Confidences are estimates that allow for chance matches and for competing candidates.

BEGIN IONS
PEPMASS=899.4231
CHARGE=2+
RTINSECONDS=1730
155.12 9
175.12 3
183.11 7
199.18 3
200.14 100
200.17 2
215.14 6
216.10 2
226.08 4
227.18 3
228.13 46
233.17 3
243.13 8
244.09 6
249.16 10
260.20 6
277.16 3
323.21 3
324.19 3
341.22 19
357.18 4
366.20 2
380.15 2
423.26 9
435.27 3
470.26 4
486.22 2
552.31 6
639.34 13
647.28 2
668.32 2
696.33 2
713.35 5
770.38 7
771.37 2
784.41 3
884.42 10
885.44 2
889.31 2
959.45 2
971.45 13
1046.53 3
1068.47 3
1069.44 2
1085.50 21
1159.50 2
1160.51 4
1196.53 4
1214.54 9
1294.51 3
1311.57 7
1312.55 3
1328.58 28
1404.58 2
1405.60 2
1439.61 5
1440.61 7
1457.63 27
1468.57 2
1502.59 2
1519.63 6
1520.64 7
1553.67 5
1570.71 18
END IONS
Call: NILENENSNMSEYIK
Match probability: 0.99
Calculated mass: 1796.8251 Da; Error: +3.7 ppm; Precursor neutral mass: 1796.832 Da
Peak assignments: 199.18: IL-CO internal, 200.14: a2, 215.14: LE-CO internal, 216.10: EN-CO internal, 226.08: EN-H2O internal, 227.18: IL internal, 228.13: b2, 243.13: LE internal, 244.09: EN internal, 249.16: YI-CO internal, 260.20: y2, 277.16: YI internal, 323.21: b3-H2O, 324.19: b3-NH3, 341.22: b3, 357.18: LEN internal, 380.15: SEY internal, 423.26: y3, 470.26: b4, 486.22: LENE internal, 552.31: y4, 639.34: y5, 696.33: b6-NH3, 713.35: b6, 770.38: y6, 884.42: y7, 971.45: y8, 1068.47: y9-NH3, 1085.50: y9, 1159.50: b10, 1196.53: y10-H2O, 1214.54: y10, 1328.58: y11, 1439.61: y12-H2O, 1440.61: y12-NH3, 1457.63: y12, 1520.64: b13-H2O, 1553.67: y13-NH3, 1570.71: y13

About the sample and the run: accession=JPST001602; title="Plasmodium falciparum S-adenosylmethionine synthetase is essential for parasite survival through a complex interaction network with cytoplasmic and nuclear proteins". Digestion of the proteins employed trypsin. Fragmentation mode: HCD.